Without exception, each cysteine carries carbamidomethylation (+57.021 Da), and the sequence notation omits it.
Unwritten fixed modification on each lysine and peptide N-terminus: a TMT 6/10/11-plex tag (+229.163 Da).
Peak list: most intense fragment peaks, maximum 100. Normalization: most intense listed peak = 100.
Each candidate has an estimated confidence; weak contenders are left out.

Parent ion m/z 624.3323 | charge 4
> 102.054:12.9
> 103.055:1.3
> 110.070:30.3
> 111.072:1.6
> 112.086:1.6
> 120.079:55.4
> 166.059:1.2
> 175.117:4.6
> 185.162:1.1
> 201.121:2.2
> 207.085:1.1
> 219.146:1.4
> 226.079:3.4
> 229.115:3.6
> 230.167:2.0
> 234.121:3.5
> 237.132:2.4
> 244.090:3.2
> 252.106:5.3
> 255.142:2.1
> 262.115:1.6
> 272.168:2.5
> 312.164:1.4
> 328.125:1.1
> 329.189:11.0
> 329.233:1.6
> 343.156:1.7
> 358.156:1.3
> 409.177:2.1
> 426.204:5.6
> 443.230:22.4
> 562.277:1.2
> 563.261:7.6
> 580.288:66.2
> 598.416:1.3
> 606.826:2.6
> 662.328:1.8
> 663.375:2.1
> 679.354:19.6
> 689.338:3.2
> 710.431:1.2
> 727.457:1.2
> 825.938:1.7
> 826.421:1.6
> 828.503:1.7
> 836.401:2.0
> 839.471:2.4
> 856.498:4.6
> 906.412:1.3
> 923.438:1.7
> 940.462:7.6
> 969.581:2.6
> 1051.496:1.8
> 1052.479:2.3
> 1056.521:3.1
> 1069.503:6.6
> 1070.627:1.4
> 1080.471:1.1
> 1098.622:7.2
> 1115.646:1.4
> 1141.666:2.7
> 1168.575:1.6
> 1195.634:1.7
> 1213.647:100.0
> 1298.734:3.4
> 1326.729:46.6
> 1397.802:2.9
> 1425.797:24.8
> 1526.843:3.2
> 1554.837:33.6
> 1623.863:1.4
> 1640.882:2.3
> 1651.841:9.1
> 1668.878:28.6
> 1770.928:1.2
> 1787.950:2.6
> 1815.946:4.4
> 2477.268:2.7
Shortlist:
1. VLREELEDIVENFVHNGPR (99%)
Calculated monoisotopic mass: 2493.3179 Da | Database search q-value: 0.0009 | From protein: Class II aldolase/adducin N-terminal domain-containing protein (NEMVEDRAFT_v1g99928, A7S0I1) | Taxon: Nematostella vectensis | Observed mass: 2493.300 Da | Order not fixed by the main ion series: L2-R3
Peaks accounted for: 1213.65: b8, 580.29: y5, 120.08: immonium F, 1326.73: b9, 1554.84: b11, 110.07: immonium H, 1668.88: b12, 1425.80: b10, 443.23: y4, 679.35: y6, 102.05: immonium E, 329.19: y3, 1651.84: b12-NH3, 563.26: y5-NH3, 940.46: y8, 1098.62: b7, 1069.50: y9, 426.20: y4-NH3, 252.11: HN internal, 856.50: b5, 175.12: y1, 1815.95: b13, 229.12: DI internal, 234.12: NF-CO internal, 1298.73: a9, 226.08: EN-H2O internal, 244.09: EN internal, 1526.84: a11, 1397.80: a10, 969.58: b6, 1787.95: a13, 272.17: y2, 237.13: VH internal, 839.47: b5-NH3, 1052.48: y9-NH3, 1640.88: a12, 201.12: DI-CO internal, 255.14: y2-NH3, 230.17: cleaved tag, 662.33: y6-NH3, 1051.50: y9-H2O, 343.16: VEN internal, 923.44: y8-NH3, 1195.63: b8-H2O, 828.50: a5, 825.94: b12-H2O++, 826.42: y7, 111.07: immonium H M+1, 112.09: immonium R-NH3, 329.23: b1, 262.12: NF internal, 1168.58: y10, 1070.63: a7, 312.16: y3-NH3, 358.16: LED internal, 598.42: b3, 710.43: b4-NH3, 727.46: b4

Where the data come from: Sampled organism(s): Nematostella vectensis. Sample details: material: decellularized mesoglea (extracellular matrix). Enzyme: trypsin. Instrument of acquisition: Q Exactive.